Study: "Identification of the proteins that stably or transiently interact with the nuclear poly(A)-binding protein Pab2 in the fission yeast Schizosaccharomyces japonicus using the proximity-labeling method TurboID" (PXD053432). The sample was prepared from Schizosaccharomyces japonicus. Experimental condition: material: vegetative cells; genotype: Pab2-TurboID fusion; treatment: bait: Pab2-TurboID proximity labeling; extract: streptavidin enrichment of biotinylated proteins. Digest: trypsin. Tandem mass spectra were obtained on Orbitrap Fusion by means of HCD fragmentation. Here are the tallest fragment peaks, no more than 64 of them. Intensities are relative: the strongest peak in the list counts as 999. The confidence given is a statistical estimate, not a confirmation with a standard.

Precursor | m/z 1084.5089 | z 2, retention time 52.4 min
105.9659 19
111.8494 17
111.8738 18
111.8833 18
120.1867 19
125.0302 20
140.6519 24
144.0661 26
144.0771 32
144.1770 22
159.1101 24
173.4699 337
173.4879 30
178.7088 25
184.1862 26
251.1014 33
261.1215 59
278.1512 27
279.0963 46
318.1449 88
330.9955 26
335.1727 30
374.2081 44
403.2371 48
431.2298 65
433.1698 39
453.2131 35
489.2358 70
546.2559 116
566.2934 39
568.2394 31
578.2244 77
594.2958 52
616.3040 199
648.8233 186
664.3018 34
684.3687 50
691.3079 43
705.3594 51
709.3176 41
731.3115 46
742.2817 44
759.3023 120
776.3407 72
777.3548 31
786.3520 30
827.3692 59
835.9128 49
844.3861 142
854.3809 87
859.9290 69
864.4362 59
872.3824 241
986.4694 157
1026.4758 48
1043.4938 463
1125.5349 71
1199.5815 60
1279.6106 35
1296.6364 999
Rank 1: DYYGPYLPGVGPIC[Carbamidomethyl]PETNR (confidence 0.99)
Formula: C98H142N24O30S | Error: -0.6 ppm | Intensity explained: 66% | Cleavages seen: 10 of 18 | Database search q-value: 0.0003 | Precursor neutral mass: 2167.003 Da | Order taken from the database: D1-Y2, Y3-Y6, P15-R19
Peak labels:
616.3040 y5
776.3407 y6
986.4694 y8
1043.4938 y9
1199.5815 y11
1296.6364 y12
648.8233 y12++
705.3594 y13++
279.0963 b2
759.3023 b6
872.3824 b7
1026.4758 b9
1125.5349 b10
1279.6106 b12
578.2244 b5-H2O
854.3809 b7-H2O
251.1014 a2
844.3861 a7
261.1215 int. PY
318.1449 int. YGP
374.2081 int. PYL
431.2298 int. GPYL